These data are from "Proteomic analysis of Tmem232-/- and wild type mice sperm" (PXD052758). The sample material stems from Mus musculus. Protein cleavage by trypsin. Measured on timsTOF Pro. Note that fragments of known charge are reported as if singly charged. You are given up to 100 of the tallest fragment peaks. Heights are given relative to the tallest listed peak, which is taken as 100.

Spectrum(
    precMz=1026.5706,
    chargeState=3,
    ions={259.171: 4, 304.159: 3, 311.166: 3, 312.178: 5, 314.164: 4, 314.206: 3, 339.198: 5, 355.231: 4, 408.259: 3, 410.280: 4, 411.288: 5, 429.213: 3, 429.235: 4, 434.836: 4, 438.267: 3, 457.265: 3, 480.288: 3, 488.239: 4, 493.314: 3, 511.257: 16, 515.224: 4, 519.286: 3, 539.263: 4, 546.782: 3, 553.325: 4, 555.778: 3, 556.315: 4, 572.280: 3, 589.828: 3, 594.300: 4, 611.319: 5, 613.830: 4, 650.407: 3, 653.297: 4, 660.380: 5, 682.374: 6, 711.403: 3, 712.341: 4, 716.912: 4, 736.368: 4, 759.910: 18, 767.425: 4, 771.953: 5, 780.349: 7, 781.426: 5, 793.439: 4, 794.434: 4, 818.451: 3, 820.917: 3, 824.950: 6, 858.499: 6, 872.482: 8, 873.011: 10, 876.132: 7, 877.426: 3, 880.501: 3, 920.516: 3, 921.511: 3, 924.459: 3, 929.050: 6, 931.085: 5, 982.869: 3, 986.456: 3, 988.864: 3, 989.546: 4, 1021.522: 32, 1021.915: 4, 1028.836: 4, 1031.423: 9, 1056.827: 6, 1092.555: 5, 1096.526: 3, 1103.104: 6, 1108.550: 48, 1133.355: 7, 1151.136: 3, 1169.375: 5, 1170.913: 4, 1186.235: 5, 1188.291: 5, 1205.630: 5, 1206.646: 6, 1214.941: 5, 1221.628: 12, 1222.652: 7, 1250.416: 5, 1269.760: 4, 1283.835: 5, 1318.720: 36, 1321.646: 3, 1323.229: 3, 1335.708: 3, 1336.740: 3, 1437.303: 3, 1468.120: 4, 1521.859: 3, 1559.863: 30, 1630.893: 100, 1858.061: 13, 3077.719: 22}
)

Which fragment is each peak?
- y_2 +HR, 312.178
- y_4 +LQ, 553.325
- y_5 +E, 682.374
- y_7 +NQ, 924.459
- y_8 +P, 1021.522
- y_8^2, 511.257
- y_9 +S, 1108.550
- y_10 +L, 1221.628
- y_10^2, 611.319
- y_13^2 +ALL, 759.910
- y_15^2 +LQ, 880.501
- y_19^2, 1151.136
- b_3 +IPQ, 339.198
- b_4 +V, 438.267
- b_10, 1205.630
- b_11 +I, 1318.720
- b_13 +LQ, 1559.863
- b_14 +A, 1630.893
- b_15^2 +L, 872.482
- b_16^2 +L, 929.050
- b_16-NH3^2, 920.516
- int. LLS, 314.206
- int. ILQ, 355.231
- int. WLE, 429.213

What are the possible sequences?
1. IPQVTTHWLEILQALLLSPNQELQHR, probability 98%